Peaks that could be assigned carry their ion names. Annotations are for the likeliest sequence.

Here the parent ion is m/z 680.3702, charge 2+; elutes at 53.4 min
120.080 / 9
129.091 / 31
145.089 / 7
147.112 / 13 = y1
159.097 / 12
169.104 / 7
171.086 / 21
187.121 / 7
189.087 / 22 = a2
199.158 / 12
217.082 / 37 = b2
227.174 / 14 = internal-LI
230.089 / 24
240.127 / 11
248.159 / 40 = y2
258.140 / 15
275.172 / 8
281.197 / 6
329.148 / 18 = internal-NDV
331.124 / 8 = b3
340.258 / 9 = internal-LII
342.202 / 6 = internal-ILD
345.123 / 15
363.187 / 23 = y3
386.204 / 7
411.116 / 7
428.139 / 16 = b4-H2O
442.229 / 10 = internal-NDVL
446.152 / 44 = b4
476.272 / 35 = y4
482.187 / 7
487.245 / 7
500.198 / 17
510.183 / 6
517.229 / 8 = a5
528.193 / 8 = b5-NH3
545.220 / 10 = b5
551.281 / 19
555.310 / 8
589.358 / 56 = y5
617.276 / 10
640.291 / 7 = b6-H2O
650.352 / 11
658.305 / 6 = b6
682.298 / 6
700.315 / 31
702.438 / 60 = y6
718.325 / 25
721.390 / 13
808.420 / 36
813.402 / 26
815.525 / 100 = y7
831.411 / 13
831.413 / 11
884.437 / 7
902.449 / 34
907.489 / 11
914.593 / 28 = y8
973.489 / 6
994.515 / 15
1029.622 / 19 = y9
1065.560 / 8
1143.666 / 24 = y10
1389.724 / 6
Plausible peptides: {"TDNDVLIILDTK": "99%"}
PTMs: none | Calculated mass: 1358.7293 Da | Intensity explained: 54% | Cleavages seen: 10 of 11 | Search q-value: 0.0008 | Neutral mass: 1358.726 Da | Order not fixed by the main ion series: T1-D2

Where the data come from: The protease here was trypsin.